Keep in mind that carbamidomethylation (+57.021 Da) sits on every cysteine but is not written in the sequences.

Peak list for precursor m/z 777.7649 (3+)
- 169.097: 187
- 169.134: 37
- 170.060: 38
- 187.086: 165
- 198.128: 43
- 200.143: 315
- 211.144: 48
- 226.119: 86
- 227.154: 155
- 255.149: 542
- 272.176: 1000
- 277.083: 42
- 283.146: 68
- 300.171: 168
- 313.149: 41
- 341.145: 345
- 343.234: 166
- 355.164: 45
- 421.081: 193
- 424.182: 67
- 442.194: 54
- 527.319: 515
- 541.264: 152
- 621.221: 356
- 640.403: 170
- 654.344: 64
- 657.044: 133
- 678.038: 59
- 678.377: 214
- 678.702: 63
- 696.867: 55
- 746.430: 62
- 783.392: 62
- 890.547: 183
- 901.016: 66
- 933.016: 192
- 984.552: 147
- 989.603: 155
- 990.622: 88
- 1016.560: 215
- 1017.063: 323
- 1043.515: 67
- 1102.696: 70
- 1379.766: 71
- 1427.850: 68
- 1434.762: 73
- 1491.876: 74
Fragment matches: 169.097 -> b(2) | 226.119 -> b(3) | 341.145 -> b(4) | 442.194 -> b(5) | 541.264 -> b(6) | 654.344 -> b(7) | 783.392 -> b(8) | 1043.515 -> b(10) | 696.867 -> b(13) 2+ | 424.182 -> b(5)-H2O | 313.149 -> a(4)
Top hit: PAGDTVLEM(+15.99)IVLHLPSPAKAQK 0.85
Mods: oxidation on M9
Calculated mass: 2330.2668 Da
Precursor mass error: +2.6 ppm
Bond coverage: 9 of 21
Observed mass: 2330.273 Da

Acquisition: Protease for the digest: trypsin. The instrument in this experiment was Orbitrap Fusion.